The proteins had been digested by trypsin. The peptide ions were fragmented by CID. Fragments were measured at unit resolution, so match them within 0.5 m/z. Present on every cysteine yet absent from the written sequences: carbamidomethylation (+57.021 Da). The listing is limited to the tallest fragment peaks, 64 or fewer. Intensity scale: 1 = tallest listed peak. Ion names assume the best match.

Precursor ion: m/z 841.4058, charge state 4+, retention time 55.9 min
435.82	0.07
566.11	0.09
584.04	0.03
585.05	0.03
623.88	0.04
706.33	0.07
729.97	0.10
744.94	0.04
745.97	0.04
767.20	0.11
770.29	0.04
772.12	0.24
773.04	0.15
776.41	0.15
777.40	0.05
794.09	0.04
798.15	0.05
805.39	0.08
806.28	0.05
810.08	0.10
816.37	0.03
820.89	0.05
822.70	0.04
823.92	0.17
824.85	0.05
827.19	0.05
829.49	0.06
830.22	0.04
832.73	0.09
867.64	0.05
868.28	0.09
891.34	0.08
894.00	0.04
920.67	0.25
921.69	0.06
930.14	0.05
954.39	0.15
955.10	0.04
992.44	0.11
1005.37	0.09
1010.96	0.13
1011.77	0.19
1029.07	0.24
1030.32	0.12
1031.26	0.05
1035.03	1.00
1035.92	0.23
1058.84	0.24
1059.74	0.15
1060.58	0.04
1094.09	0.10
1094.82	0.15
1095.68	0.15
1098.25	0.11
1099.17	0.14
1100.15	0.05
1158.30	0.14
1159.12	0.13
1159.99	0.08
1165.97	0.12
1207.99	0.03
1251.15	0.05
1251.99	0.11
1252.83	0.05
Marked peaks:
ion	m/z
y(15)^2	894.00
y(27)^3 or b(20)^2	954.39
y(28)^3	992.44
y(30)^3	1035.03
y(19)^2	1058.84
y(20)^2	1094.82
y(22)^2	1207.99
y(23)^2	1251.99
Possible peptides:
1. FLAGNTSAVSVQAGDSAQMAFTHCGESPLRPR (prob. 99%)
Mods: only the fixed ones; Elemental formula: C142H224N44O47S2; Monoisotopic mass: 3361.5932 Da; Mass error: +0.3 ppm; Matched intensity: 26%; Measured neutral mass: 3361.594 Da; Residues whose order the peaks leave open: F1-L2, A3-G4, N5-V9, V11-Q12, G14-A17, Q18-R32